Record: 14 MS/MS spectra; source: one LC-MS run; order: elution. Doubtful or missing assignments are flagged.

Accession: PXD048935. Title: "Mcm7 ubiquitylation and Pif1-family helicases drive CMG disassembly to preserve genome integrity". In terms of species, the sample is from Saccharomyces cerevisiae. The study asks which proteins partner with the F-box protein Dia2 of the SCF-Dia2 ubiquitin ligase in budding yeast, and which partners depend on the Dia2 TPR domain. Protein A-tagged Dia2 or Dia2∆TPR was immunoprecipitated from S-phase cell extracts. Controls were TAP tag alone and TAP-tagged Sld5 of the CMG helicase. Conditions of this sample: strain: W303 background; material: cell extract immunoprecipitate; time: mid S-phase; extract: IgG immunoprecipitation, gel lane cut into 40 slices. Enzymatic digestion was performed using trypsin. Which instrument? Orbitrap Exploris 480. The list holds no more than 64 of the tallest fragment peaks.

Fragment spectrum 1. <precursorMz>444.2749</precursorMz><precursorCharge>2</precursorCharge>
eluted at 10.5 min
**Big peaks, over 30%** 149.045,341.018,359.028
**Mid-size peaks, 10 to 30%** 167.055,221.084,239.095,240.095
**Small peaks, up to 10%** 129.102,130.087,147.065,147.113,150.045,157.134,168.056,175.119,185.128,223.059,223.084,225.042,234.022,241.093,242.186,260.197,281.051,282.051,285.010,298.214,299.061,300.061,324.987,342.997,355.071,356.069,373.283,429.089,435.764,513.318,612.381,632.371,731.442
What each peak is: 175.12 (y1 +R), 632.37 (y6), 731.44 (y7 +V), 513.32 (b5), 612.38 (b6 +V), 435.76 (precursor-NH3^2)
Candidates:
1. RVTGVVTR (fairly confident, 85%)
Bond coverage: 5 of 7 | Observed mass: 886.535 Da | Order taken from the database: T3-V5

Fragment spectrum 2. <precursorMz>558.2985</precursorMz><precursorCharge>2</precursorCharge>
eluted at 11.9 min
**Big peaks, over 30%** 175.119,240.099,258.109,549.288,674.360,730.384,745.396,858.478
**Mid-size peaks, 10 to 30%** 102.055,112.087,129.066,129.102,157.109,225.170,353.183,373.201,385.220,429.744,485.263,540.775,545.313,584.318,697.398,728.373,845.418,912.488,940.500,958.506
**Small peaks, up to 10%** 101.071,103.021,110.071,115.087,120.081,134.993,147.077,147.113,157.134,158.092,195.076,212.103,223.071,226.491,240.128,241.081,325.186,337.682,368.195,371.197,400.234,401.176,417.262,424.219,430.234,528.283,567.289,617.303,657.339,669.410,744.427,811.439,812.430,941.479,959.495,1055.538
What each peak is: 175.12 (y1 +R), 730.38 (y6), 845.42 (y7 +D), 958.51 (y8 +I), 385.22 (b3 +RID), 584.32 (b5 +AQ), 697.40 (b6 +L), 811.44 (b7 +N), 940.50 (b8 +E), 157.11 (y1-H2O), 158.09 (y1-NH3), 401.18 (y3-NH3), 941.48 (y8-NH3), 368.20 (b3-NH3), 567.29 (b5-NH3), 669.41 (a6), 912.49 (a8), 549.29 (precursor-NH3^2), 101.07 (Imm-Q), 102.06 (Imm-E), 112.09 (Imm-R-NH3)
Candidates:
1. RIDAQLNER isolated at M+1 (fairly confident, 90%)
Bond coverage: 7 of 8 | Observed mass: 1114.582 Da (M+1 peak) | Order taken from the database: A4-Q5

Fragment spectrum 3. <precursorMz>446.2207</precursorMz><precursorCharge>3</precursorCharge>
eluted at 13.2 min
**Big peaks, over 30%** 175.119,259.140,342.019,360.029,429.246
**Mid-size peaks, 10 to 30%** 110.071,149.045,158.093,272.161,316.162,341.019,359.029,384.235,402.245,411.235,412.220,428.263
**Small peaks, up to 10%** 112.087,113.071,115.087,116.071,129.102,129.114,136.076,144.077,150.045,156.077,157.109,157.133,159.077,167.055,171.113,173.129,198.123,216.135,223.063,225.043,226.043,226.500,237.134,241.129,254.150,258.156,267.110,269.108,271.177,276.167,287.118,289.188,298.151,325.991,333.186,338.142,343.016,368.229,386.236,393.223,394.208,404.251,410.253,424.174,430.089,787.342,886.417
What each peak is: 156.08 (y1 +H), 287.12 (y2 +M), 424.17 (y3 +H), 787.34 (y6 +TYV), 886.42 (y7 +V), 269.11 (y2-H2O), 157.13 (a2), 110.07 (Imm-H), 136.08 (Imm-Y)
Candidates:
1. LAEHVTYVHMH (tentative, 45%)
Observed mass: 1335.640 Da

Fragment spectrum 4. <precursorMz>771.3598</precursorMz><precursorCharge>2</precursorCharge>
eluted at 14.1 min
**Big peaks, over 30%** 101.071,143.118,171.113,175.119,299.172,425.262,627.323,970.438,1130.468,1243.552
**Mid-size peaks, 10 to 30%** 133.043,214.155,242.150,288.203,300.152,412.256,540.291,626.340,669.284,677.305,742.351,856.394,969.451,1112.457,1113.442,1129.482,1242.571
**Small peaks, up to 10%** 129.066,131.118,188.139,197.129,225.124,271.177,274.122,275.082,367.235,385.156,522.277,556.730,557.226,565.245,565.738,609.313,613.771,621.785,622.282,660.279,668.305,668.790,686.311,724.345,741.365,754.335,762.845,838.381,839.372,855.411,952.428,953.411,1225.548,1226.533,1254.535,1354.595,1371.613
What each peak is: 175.12 (y1 +R), 288.20 (y2 +L), 425.26 (y3 +H), 540.29 (y4 +N(deam)), 627.32 (y5 +S), 742.35 (y6 +D), 856.39 (y7 +N), 970.44 (y8 +N), 1130.47 (y9 +C(cam)), 565.74 (y9^2), 1243.55 (y10 +L), 622.28 (y10^2), 1371.61 (y11 +Q), 686.31 (y11^2), 171.11 (b2 +GL), 299.17 (b3 +Q), 412.26 (b4 +L), 522.28 (y4-H2O), 609.31 (y5-H2O), 724.35 (y6-H2O), 838.38 (y7-H2O), 839.37 (y7-NH3), 952.43 (y8-H2O), 953.41 (y8-NH3), 1112.46 (y9-H2O), 1113.44 (y9-NH3), 556.73 (y9-H2O^2), 557.23 (y9-NH3^2), 1225.55 (y10-H2O), 1226.53 (y10-NH3), 613.77 (y10-NH3^2), 1354.60 (y11-NH3), 677.31 (y11-H2O^2), 143.12 (a2), 271.18 (a3), 762.85 (precursor-NH3^2), 214.16 (int. LQ-CO), 242.15 (int. LQ), 274.12 (int. LC(cam)), 275.08 (int. C(cam)N), 101.07 (Imm-Q), 133.04 (Imm-C(cam))
Candidates:
1. GLQLC(cam)NNDSN(deam)HLR (confident, 98%)
Bond coverage: 11 of 12 | Observed mass: 1540.705 Da | Order taken from the database: G1-L2

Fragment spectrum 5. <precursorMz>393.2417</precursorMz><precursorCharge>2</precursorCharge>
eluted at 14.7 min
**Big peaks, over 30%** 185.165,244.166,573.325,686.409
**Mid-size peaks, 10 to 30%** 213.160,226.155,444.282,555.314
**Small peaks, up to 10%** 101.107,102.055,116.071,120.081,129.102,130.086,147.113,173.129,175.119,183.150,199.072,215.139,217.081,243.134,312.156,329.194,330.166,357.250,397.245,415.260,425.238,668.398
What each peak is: 147.11 (y1 +K), 244.17 (y2 +P), 357.25 (y3 +L), 444.28 (y4 +S), 573.33 (y5 +E), 686.41 (y6 +L), 213.16 (b2 +VL), 129.10 (y1-H2O), 130.09 (y1-NH3), 226.16 (y2-H2O), 555.31 (y5-H2O), 668.40 (y6-H2O), 185.17 (a2), 199.07 (int. ES-H2O), 215.14 (int. LE-CO), 217.08 (int. ES), 243.13 (int. LE), 312.16 (int. LES-H2O), 330.17 (int. LES), 101.11 (Imm-K), 102.06 (Imm-E)
Candidates:
1. VLESLPK (confident, 99%)
Bond coverage: 6 of 6 | Observed mass: 784.469 Da | Order taken from the database: none

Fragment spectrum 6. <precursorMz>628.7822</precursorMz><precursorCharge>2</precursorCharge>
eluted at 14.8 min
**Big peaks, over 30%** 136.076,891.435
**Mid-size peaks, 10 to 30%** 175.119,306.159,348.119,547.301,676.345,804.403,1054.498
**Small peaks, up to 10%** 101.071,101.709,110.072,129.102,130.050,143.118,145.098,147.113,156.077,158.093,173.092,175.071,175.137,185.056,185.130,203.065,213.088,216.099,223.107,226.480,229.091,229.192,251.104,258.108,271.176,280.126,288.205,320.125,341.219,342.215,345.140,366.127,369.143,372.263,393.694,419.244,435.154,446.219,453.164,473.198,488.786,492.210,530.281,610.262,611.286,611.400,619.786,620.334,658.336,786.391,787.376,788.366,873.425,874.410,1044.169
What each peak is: 175.12 (y1 +R), 306.16 (y2 +M), 419.24 (y3 +I), 547.30 (y4 +Q), 676.35 (y5 +E), 804.40 (y6 +Q), 891.44 (y7 +S), 446.22 (y7^2), 1054.50 (y8 +Y), 203.07 (b2 +DS), 366.13 (b3 +Y), 453.16 (b4 +S), 158.09 (y1-NH3), 658.34 (y5-H2O), 786.39 (y6-H2O), 787.38 (y6-NH3), 873.43 (y7-H2O), 874.41 (y7-NH3), 185.06 (b2-H2O), 348.12 (b3-H2O), 435.15 (b4-H2O), 175.07 (a2), 216.10 (int. SQ), 223.11 (int. SY-CO), 251.10 (int. SY), 258.11 (int. QE), 345.14 (int. SQE), 473.20 (int. SQEQ), 101.07 (Imm-Q), 136.08 (Imm-Y)
Candidates:
1. DSYSQEQIMR (confident, 99%)
Bond coverage: 8 of 9 | Observed mass: 1255.550 Da | Order taken from the database: D1-S2

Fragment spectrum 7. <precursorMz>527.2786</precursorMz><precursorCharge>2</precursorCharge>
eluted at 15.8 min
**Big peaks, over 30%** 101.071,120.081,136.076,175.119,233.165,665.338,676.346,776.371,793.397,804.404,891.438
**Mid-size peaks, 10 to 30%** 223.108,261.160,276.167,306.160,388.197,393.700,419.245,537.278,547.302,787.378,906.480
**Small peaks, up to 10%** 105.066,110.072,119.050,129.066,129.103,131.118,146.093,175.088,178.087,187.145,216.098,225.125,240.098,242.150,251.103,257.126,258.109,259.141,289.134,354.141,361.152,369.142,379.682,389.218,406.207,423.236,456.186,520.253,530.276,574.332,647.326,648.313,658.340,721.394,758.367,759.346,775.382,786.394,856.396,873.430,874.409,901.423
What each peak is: 175.12 (y1 +R), 276.17 (y2 +T), 423.24 (y3 +F), 537.28 (y4 +N), 665.34 (y5 +Q), 793.40 (y6 +Q), 906.48 (y7 +L), 261.16 (b2 +FL), 389.22 (b3 +Q), 259.14 (y2-NH3), 406.21 (y3-NH3), 520.25 (y4-NH3), 647.33 (y5-H2O), 648.31 (y5-NH3), 775.38 (y6-H2O), 776.37 (y6-NH3), 388.20 (y6-H2O^2), 233.17 (a2), 242.15 (int. LQ), 257.13 (int. QQ), 101.07 (Imm-Q), 120.08 (Imm-F)
Candidates:
1. FLQQNFTR (confident, 99%)
Bond coverage: 7 of 7 | Observed mass: 1052.543 Da | Order taken from the database: none

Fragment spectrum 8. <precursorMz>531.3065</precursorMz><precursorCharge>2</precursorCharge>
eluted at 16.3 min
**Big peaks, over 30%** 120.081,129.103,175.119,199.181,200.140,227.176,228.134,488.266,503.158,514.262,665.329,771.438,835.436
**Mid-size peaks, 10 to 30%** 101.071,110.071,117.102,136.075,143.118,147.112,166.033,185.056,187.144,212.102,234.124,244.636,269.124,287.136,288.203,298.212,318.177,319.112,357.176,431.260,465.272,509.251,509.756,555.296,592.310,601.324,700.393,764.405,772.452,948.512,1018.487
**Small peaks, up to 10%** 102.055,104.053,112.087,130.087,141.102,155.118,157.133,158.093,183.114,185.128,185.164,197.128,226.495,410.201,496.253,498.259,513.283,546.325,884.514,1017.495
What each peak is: 147.11 (y1 +K), 318.18 (y3 +NG), 431.26 (y4 +I), 665.33 (y6 +SM(ox)), 764.41 (y7 +V), 835.44 (y8 +A), 948.51 (y9 +L), 227.18 (b2 +IL), 298.21 (b3 +A), 129.10 (y1-H2O), 130.09 (y1-NH3), 700.39 (y7-CH4SO), 771.44 (y8-CH4SO), 884.51 (y9-CH4SO), 199.18 (a2), 104.05 (Imm-M)
Candidates:
1. ILAVSM(ox)INGK (confident, 99%)
Bond coverage: 7 of 9 | Observed mass: 1060.598 Da | Order taken from the database: S5-M6, N8-G9

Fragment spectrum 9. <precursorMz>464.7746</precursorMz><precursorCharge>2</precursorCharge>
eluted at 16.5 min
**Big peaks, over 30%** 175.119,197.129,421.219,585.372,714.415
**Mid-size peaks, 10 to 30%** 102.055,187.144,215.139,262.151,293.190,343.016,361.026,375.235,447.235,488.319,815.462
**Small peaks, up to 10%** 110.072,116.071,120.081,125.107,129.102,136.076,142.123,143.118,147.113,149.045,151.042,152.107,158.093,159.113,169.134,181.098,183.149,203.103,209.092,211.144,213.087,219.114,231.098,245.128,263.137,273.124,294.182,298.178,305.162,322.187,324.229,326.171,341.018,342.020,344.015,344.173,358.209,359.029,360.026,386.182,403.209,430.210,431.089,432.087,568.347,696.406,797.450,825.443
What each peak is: 175.12 (y1 +R), 262.15 (y2 +S), 375.24 (y3 +L), 488.32 (y4 +I), 585.37 (y5 +P), 293.19 (y5^2), 714.42 (y6 +E), 815.46 (y7 +T), 215.14 (b2 +LT), 158.09 (y1-NH3), 245.13 (y2-NH3), 358.21 (y3-NH3), 568.35 (y5-NH3), 696.41 (y6-H2O), 797.45 (y7-H2O), 197.13 (b2-H2O), 326.17 (b3-H2O), 187.14 (a2), 183.15 (int. PI-CO), 203.10 (int. TE-CO), 211.14 (int. PI), 213.09 (int. TE-H2O), 231.10 (int. TE), 324.23 (int. PIL), 102.06 (Imm-E)
Candidates:
1. LTEPILSR (confident, 99%)
Bond coverage: 7 of 7 | Observed mass: 927.535 Da | Order taken from the database: none

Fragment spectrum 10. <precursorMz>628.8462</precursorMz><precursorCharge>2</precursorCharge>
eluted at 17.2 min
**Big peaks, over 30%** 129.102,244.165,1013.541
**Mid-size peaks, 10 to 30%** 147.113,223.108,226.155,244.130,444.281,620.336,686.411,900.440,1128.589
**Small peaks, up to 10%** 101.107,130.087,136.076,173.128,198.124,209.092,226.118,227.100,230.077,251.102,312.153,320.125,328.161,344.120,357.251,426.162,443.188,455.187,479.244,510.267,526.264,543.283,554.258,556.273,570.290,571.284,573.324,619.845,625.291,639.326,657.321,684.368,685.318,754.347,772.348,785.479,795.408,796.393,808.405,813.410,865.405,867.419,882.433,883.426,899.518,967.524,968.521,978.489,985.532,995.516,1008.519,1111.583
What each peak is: 147.11 (y1 +K), 244.17 (y2 +P), 357.25 (y3 +L), 444.28 (y4 +S), 573.32 (y5 +E), 686.41 (y6 +L), 785.48 (y7 +V), 899.52 (y8 +N), 1128.59 (y10 +N(deam)N), 244.13 (b2 +KN(deam)), 571.28 (b5 +NNV), 684.37 (b6 +L), 813.41 (b7 +E), 900.44 (b8 +S), 129.10 (y1-H2O), 130.09 (y1-NH3), 226.16 (y2-H2O), 226.12 (b2-H2O), 227.10 (b2-NH3), 455.19 (b4-NH3), 554.26 (b5-NH3), 795.41 (b7-H2O), 796.39 (b7-NH3), 882.43 (b8-H2O), 883.43 (b8-NH3), 995.52 (b9-H2O), 101.11 (a1), 619.85 (precursor-H2O^2), 620.34 (precursor-NH3^2), 230.08 (int. N(deam)N), 328.16 (int. NNV), 344.12 (int. N(deam)NN), 443.19 (int. N(deam)NNV)
Candidates:
1. KN(deam)NNVLESLPK (confident, 98%)
Bond coverage: 10 of 10 | Observed mass: 1255.678 Da | Order taken from the database: none

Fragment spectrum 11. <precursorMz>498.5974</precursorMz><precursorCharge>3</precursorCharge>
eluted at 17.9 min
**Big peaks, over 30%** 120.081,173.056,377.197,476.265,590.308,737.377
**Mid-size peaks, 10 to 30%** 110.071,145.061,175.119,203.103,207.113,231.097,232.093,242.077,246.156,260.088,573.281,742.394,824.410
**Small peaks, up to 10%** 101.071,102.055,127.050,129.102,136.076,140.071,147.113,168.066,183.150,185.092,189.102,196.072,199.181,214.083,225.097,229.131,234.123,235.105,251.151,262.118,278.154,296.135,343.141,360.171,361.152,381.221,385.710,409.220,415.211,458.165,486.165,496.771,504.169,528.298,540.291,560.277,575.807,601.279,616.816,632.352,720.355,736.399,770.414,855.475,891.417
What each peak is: 147.11 (y1 +K), 278.15 (y2 +M), 528.30 (y4 +LH), 742.39 (y6 +VD), 855.48 (y7 +I), 496.77 (y8^2 +H), 575.81 (y10^2 +AS), 632.35 (y11^2 +L), 231.10 (b2 +TE), 540.29 (b10^2), 129.10 (y1-H2O), 203.10 (a2), 102.06 (Imm-E), 110.07 (Imm-H)
Candidates:
1. TELASHIVDLHMK (fairly confident, 90%)
Bond coverage: 9 of 12 | Observed mass: 1492.770 Da | Order taken from the database: T1-E2, A4-S5, V8-D9

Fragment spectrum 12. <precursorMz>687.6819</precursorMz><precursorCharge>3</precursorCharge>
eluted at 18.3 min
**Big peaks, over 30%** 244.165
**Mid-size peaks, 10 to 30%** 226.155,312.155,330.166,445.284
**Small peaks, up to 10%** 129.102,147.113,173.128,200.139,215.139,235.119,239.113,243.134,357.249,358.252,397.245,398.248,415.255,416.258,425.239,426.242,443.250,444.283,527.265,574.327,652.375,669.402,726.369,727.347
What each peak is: 527.27 (y4), 726.37 (y6 +AQ), 200.14 (a2)
Candidates:
1. NLPHTTLVNECIAQSHQR (tentative, 60%)
Observed mass: 2060.024 Da

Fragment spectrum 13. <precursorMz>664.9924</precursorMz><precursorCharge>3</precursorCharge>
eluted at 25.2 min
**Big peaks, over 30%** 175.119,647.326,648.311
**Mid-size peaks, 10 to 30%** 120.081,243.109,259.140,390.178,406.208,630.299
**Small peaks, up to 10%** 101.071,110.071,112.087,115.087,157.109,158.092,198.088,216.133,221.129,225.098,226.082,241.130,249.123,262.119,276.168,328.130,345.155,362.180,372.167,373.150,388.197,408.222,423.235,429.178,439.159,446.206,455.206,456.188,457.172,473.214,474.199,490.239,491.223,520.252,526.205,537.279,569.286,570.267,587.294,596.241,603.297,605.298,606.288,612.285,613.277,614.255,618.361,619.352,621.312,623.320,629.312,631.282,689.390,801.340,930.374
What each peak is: 408.22 (y3 +NFK), 618.36 (y5 +PI), 689.39 (y6 +A), 526.21 (b4), 801.34 (b6 +FQ), 930.37 (b7 +E), 596.24 (b9^2 +FN), 276.17 (y2-H2O), 328.13 (b5-H2O^2), 457.17 (b7-NH3^2), 101.07 (Imm-Q), 110.07 (Imm-H), 120.08 (Imm-F)
Candidates:
1. HLDC(cam)FQEFNLAPINFK (leaning, 65%)
Observed mass: 1991.955 Da

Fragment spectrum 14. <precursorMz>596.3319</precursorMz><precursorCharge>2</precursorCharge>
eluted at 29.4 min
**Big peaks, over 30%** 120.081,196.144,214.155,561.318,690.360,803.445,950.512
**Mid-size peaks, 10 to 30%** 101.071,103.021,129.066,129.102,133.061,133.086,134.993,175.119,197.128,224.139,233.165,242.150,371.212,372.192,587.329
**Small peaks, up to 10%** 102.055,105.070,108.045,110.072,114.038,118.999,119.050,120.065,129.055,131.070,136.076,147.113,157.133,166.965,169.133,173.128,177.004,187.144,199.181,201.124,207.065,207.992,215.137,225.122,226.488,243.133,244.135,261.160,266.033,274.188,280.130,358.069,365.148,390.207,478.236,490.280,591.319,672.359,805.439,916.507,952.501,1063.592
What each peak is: 175.12 (y1 +R), 274.19 (y2 +V), 490.28 (y4 +CI), 561.32 (y5 +A), 690.36 (y6 +E), 803.45 (y7 +L), 950.51 (y8 +F), 1063.59 (y9 +I), 242.15 (b2 +QI), 224.14 (b2-H2O), 225.12 (b2-NH3), 371.21 (b3-H2O), 372.19 (b3-NH3), 101.07 (a1), 214.16 (a2), 587.33 (precursor-H2O^2), 215.14 (int. LE-CO), 233.17 (int. IF-CO), 243.13 (int. LE), 261.16 (int. IF), 102.06 (Imm-E), 120.08 (Imm-F)
Candidates:
1. QIFLEACIVR (confident, 99%)
Bond coverage: 8 of 9 | Observed mass: 1190.649 Da | Order taken from the database: C7-I8